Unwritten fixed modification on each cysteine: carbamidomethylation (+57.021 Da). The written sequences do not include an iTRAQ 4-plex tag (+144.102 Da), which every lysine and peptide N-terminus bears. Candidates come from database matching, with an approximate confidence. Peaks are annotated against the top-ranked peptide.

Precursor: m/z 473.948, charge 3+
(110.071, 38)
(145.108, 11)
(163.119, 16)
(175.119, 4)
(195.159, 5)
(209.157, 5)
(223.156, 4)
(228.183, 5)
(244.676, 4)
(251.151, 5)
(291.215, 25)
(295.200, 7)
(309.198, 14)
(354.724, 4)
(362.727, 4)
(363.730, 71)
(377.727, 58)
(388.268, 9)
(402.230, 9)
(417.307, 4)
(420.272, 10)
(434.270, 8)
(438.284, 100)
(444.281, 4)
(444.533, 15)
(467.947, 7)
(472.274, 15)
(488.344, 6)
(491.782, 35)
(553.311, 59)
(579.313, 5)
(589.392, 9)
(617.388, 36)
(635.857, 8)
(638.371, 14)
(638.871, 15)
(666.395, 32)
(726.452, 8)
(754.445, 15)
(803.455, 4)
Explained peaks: y1 (291.215) | y2 (438.284) | y3 (553.311) | y4 (666.395) | y5 (803.455) | y5^2 (402.230) | b1 (417.307) | b1^2 (209.157) | b2 (488.344) | b2^2 (244.676) | b3 (617.388) | b3^2 (309.198) | b4 (754.445) | b4^2 (377.727) | b5^2 (434.270) | b6^2 (491.782) | y2-H2O (420.272) | a3 (589.392) | a4 (726.452) | precursor-H2O^3 (467.947) | internal HL-CO (223.156) | internal HL (251.151) | imm(H) (110.071) | tag ion (145.108)
Likeliest peptide: KAEHLDFK (99%)
Elemental formula: C57[13C]9H106N15[15N]3O16
Calculated mass: 1418.8247 Da
Matched intensity: 72%
Bonds covered: 7 of 7
Order not fixed by the main ion series: none

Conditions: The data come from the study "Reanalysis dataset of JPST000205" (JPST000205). The biological source of the sample is Homo sapiens. iTRAQ 4-plex labelled peptides from HCT116 clones, SCX fractionation, reversed-phase LC-MS/MS on LTQ Orbitrap Velos with HCD (and CID) fragmentation. Sample details: strain: HCT116; material: cells; health: colorectal cancer; itraq mix: metastatic clone (116, 117) vs non-metastatic parent clone (114, 115). enzyme=trypsin. Measured on LTQ Orbitrap Velos.